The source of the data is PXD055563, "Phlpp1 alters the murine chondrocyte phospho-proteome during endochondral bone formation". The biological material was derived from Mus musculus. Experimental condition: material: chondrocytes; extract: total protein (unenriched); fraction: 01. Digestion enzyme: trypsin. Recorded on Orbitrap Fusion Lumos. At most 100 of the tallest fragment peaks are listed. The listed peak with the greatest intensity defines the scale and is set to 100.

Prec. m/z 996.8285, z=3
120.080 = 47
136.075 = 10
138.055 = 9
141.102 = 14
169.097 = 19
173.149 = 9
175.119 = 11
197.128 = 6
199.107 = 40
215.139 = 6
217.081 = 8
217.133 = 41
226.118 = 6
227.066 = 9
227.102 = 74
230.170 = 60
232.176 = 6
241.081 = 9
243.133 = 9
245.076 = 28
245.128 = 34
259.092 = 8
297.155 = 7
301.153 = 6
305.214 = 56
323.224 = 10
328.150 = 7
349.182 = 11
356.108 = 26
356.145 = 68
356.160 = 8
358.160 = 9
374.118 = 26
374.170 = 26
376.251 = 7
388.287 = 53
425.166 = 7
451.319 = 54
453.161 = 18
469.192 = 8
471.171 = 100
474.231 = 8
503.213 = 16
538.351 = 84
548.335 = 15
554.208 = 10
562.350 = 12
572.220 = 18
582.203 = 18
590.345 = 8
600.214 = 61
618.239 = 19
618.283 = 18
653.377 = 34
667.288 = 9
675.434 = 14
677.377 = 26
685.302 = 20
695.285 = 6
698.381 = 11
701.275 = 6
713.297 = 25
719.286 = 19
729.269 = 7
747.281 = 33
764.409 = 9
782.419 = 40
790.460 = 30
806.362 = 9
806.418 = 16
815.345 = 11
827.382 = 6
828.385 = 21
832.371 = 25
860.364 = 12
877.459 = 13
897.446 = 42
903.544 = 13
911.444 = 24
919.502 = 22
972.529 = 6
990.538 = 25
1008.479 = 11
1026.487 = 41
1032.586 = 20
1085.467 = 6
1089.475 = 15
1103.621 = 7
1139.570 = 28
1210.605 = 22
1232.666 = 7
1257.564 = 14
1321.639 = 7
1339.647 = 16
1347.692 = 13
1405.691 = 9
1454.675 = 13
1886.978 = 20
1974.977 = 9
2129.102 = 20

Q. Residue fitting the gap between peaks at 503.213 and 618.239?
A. The match is aspartate (D): gap 115.026, residue mass 115.027.

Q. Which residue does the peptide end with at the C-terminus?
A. Lysine, written K.

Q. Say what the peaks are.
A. 451.319 = y1; 538.351 = y2; 653.377 = y3; 782.419 = y4; 897.446 = y5; 1026.487 = y6; 1139.570 = y7; 1210.605 = y8; 1339.647 = y9; 1454.675 = y10; 1886.978 = y11; 2129.102 = y13; 245.128 = b2; 374.170 = b3; 503.213 = b4; 618.239 = b5; 747.281 = b6; 860.364 = b7; 764.409 = y4-H2O; 1008.479 = y6-H2O; 1321.639 = y9-H2O; 356.160 = b3-H2O; 729.269 = b6-H2O; 217.133 = a2; 719.286 = a6; 832.371 = a7; 356.108 = int EED-H2O; 356.145 = int PEE; 358.160 = int DEI; 374.118 = int EED; 471.171 = int PEED; 600.214 = int PEEDE; 675.434 = int LEK[TMTpro]; 677.377 = int EK[TMTpro]D; 713.297 = int PEEDEI; 790.460 = int LEK[TMTpro]D; 806.418 = int EK[TMTpro]DE; 120.080 = imm(F); 305.214 = intact tag

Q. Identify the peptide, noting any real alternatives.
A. FPEEDEILEK[TMTpro]DEALEDEDSK[TMTpro]
Match probability: 99%

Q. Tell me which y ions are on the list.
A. y1, y2, y3, y4, y5, y6, y7, y8, y9, y10, y11 and y13.

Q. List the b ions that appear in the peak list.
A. b2, b3, b4, b5, b6 and b7.

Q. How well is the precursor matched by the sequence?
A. Since the calculated m/z is 996.8283, the error works out to +0.2 ppm.

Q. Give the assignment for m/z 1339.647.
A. Ion y9 is the peak at m/z 1339.647: the last 9 residues (EALEDEDSK), charge 1+.